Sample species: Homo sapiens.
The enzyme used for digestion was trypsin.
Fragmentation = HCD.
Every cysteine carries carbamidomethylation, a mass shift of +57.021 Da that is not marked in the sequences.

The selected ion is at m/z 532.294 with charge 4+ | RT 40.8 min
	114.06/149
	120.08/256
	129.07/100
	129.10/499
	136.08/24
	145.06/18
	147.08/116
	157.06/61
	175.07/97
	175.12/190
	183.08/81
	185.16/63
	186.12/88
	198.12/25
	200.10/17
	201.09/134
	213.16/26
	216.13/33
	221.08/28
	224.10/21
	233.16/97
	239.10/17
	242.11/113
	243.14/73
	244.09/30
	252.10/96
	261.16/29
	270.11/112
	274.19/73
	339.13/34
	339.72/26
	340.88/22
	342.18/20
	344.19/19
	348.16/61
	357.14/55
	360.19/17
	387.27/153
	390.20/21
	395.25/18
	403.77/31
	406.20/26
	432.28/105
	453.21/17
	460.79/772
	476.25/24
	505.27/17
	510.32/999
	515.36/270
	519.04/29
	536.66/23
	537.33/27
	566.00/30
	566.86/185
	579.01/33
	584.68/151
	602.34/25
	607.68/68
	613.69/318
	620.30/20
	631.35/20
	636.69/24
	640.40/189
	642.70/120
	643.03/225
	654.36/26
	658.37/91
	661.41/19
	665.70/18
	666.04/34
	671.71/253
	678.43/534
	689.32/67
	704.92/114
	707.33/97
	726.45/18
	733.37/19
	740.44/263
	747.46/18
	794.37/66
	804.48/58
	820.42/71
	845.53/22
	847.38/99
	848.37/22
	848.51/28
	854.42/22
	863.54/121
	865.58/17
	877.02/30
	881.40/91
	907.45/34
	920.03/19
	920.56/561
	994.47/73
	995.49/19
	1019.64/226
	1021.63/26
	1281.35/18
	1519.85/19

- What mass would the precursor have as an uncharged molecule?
  It is 2125.147 Da, since (m/z − 1.00728) × 4 gives that value.

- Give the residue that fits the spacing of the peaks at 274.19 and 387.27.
  For a gap of 113.08, the match is leucine or isoleucine (L/I), with residue mass 113.08.

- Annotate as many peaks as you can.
  m/z 175.12: y1
m/z 274.19: y2
m/z 387.27: y3
m/z 515.36: y4
m/z 678.43: y5
m/z 339.72: y5++
m/z 403.77: y6++
m/z 863.54: y7
m/z 432.28: y7++
m/z 920.56: y8
m/z 460.79: y8++
m/z 1019.64: y9
m/z 510.32: y9++
m/z 566.86: y10++
m/z 640.40: y11++
m/z 704.92: y12++
m/z 740.44: y13++
m/z 804.48: y14++
m/z 536.66: y14+++
m/z 584.68: y16+++
m/z 920.03: y17++
m/z 613.69: y17+++
m/z 642.70: y18+++
m/z 671.71: y19+++
m/z 114.06: b1
m/z 201.09: b2
m/z 847.38: b9
m/z 661.41: y5-NH3
m/z 395.25: y6-NH3++
m/z 183.08: b2-H2O
m/z 270.11: b3-H2O
m/z 357.14: b4-H2O
m/z 145.06: internal SG
m/z 147.08: internal SS-CO
m/z 157.06: internal SS-H2O
m/z 175.07: internal SS
m/z 185.16: internal IV-CO
m/z 186.12: internal GK
m/z 198.12: internal SK-H2O
m/z 213.16: internal IV
m/z 216.13: internal SK
m/z 233.16: internal FI-CO
m/z 243.14: internal GGK
m/z 261.16: internal FI
m/z 344.19: internal GSKA
m/z 348.16: internal AEF
m/z 360.19: internal SGSK
m/z 390.20: internal EFI
m/z 406.20: internal GGKY
m/z 476.25: internal KAEF
m/z 120.08: imm(F)
m/z 136.08: imm(Y)
m/z 643.03: y18+++ 13C

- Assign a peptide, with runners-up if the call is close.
  (ac)-ASSSGSKAEFIVGGKYKLVR
Assignment confidence: 99%

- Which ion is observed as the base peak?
  The peak at m/z 510.32 is assigned to y9++, which represents the last 9 residues (VGGKYKLVR), charge 2+.

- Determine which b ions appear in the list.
  b1, b2 and b9.